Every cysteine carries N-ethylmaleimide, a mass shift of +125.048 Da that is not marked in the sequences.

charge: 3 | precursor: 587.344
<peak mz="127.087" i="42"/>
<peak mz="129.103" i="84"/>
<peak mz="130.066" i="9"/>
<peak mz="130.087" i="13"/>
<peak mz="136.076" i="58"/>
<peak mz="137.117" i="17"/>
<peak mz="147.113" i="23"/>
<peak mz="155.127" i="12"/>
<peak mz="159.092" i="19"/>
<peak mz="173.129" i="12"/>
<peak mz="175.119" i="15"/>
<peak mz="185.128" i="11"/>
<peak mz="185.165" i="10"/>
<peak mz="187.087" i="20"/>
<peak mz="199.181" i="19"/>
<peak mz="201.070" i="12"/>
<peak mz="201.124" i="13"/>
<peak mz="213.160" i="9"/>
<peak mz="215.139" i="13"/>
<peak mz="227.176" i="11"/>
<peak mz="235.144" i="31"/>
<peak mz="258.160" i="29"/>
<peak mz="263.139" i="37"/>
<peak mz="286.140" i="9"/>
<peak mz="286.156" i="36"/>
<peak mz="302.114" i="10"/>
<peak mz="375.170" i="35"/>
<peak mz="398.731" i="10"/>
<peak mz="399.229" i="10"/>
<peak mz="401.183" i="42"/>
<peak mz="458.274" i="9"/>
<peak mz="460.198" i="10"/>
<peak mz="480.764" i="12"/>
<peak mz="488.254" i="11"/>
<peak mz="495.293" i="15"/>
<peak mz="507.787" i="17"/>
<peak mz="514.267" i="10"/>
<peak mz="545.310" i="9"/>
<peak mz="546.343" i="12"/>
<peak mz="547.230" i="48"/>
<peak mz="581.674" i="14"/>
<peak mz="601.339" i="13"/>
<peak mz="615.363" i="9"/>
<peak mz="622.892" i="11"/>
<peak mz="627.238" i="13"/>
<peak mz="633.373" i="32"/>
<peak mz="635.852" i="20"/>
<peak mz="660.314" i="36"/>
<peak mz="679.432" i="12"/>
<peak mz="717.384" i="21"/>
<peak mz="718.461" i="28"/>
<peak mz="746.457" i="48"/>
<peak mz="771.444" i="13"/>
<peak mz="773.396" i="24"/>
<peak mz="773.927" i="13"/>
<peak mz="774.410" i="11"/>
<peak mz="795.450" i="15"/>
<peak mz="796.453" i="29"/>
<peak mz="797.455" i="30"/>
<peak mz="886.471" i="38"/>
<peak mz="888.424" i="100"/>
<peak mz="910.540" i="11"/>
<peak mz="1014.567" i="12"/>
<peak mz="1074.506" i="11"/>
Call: RLYLSIKDGILLCK
Conf.: 0.99
PTMs: only the fixed ones; Explained intensity: 38%; Bond coverage: 9 of 13; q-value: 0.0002; Stretches of unproven order: R1-L4, G9-I10
Marked peaks: 147.113: y1+ +K; 375.170: y2+ +C; 488.254: y3+ +L; 601.339: y4+ +L; 771.444: y6+ +GI; 886.471: y7+ +D; 1014.567: y8+ +K; 507.787: y8++; 546.343: b4+; 633.373: b5+ +S; 746.457: b6+ +I; 495.293: b8++ +KD; 129.103: y1-H2O+; 130.087: y1-NH3+; 127.087: b2-NH3++; 615.363: b5-H2O+; 718.461: a6+; 581.674: precursor-NH3+++; 286.140: int DGI; 136.076: imm Y

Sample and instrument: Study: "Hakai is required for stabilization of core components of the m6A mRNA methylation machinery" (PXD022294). The sample comes from Drosophila melanogaster. The sample: strain: S2R+; material: cells; silac mix: Hakai knockdown (heavy) vs lacZ control knockdown (light), forward. The proteins underwent trypsin digestion. The instrument was Q Exactive Plus, and the fragmentation method was HCD.